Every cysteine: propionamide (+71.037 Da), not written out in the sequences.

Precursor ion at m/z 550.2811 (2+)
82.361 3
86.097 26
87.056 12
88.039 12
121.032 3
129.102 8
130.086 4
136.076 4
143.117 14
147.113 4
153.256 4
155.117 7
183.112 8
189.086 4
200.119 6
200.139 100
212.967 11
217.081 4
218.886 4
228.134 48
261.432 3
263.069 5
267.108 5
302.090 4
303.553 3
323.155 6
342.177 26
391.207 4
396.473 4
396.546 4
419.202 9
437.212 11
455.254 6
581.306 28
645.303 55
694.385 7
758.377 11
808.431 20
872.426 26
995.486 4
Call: NINLPEM(+15.99)PR (confidence 95%)
PTMs: oxidation on M7
Theoretical neutral mass: 1098.5492 Da
Precursor mass error: -1.4 ppm
Intensity explained: 72%
Protein match: AP-3 complex subunit sigma-2 (AP3S2, Q1JQA3)
Protein's organism: Bos taurus
Neutral mass: 1098.548 Da
Order not shown by the fragments: N1-I2, P5-E6, M7-R9
Matched peaks: 86.097: imm(L/I), 87.056: a1+, 200.139: a2+, 228.134: b2+, 323.155: y5++, 342.177: b3+, 419.202: y3+, 455.254: b4+, 581.306: y5-CH4SO+, 645.303: y5+, 694.385: y6-CH4SO+, 758.377: y6+, 808.431: y7-CH4SO+, 872.426: y7+

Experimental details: This one is from Bos taurus. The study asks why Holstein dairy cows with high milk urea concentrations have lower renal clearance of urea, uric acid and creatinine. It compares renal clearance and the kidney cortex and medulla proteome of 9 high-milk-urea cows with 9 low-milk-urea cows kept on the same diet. Digest: trypsin. These spectra were measured on Q Exactive HF.